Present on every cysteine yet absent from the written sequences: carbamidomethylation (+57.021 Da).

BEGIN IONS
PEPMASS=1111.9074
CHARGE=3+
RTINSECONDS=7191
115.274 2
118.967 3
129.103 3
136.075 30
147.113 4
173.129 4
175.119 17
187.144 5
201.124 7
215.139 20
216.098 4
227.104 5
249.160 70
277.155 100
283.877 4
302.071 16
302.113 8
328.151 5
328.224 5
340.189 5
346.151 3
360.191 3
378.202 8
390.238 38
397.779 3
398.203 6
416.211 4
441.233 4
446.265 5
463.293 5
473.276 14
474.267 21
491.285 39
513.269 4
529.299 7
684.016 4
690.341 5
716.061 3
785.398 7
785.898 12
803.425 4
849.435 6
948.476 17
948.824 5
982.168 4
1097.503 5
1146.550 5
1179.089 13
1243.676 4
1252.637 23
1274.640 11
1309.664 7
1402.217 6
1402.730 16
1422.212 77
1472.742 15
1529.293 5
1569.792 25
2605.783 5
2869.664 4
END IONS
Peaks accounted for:
175.12,y1 +R
474.27,y4 +AID
690.34,y6 +TD
803.43,y7 +L
1472.74,y14
1569.79,y15 +P
785.40,y15^2+
849.44,y16^2+ +K
1179.09,y22^2+
1252.64,y23^2+ +F
1422.21,y26^2+ +PEI
982.17,y27^3+ +T
1529.29,y28^2+ +L
277.16,b2 +YL
390.24,b3 +L
491.29,b4 +T
473.28,b4-H2O
249.16,a2
463.29,a4
187.14,int. LT-CO
215.14,int. LT
227.10,int. PE
328.15,int. TPE
328.22,int. LLT
340.19,int. PEI
441.23,int. LTPE
136.08,imm Y
785.90,y15^2+ iso1
Candidate: YLLTPEIFGMLETQKPGAGNEIQLTDAIDR
Est. probability: 90%
Alternative assignments: none in contention
Elemental formula: C148H237N37O48S | Calculated mass: 3332.6962 Da | Precursor error: +1.2 ppm | Explained intensity: 75% | Cleavages seen: 12 of 29 | Source protein: UTP--glucose-1-phosphate uridylyltransferase (BSQ49_08840, A0A3Q8CXX7) | Location: 206-235 | Species: Liquorilactobacillus hordei | Neutral mass: 3332.700 Da

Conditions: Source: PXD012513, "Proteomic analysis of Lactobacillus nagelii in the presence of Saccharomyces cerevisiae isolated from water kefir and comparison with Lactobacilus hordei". Recorded for this sample: organism: Liquorilactobacillus hordei; strain: TMW 1.1822; material: whole culture cells; treatment: none (single culture); time: 10 hour; medium: water kefir medium. Proteins were subjected to digestion with trypsin. Precursors were fragmented using HCD; instrument: Q Exactive HF.